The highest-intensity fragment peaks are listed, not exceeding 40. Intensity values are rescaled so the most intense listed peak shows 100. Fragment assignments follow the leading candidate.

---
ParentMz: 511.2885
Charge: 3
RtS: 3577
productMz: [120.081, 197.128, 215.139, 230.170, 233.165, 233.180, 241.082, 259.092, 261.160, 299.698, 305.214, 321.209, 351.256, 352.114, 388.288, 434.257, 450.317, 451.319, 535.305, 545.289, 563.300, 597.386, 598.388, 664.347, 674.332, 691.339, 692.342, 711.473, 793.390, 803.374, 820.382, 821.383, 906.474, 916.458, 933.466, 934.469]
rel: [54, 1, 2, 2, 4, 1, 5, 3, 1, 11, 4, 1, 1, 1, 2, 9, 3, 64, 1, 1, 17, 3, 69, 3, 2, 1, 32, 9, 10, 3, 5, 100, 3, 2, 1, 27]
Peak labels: {"451.32": "y1 +K[TMTpro]", "598.39": "y2 +F", "299.70": "y2^2", "711.47": "y3 +L", "434.26": "b1 +[TMTpro]-E", "563.30": "b2 +E", "692.34": "b3 +E", "821.38": "b4 +E", "934.47": "b5 +L", "545.29": "b2-H2O", "674.33": "b3-H2O", "803.37": "b4-H2O", "916.46": "b5-H2O", "535.31": "a2", "664.35": "a3", "793.39": "a4", "906.47": "a5", "233.17": "internal-LF-CO", "241.08": "internal-EE-H2O", "259.09": "internal-EE", "261.16": "internal-LF", "120.08": "immonium F", "305.21": "whole tag"}
Proposed sequence: [TMTpro]-EEEELFK[TMTpro]
Probability: 99%
Next best: none
Molecular formula: C57[13C]14H112N10[15N]4O22; Theoretical neutral mass: 1530.8427 Da; Precursor error: +0.7 ppm; Intensity explained: 95%; From protein: Acyl-coenzyme A thioesterase 9, mitochondrial (Acot9, Q9R0X4); Position in protein: 225-231; Protein's organism: Mus musculus; Stretches of unproven order: none

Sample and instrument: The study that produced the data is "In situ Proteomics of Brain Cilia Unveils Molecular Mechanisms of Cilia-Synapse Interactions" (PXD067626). Taxonomy: Mus musculus. Conditions of this sample: extract: streptavidin-enriched biotinylated proteins; fraction: fraction 1. For digestion, trypsin was used. Fragmentation by HCD.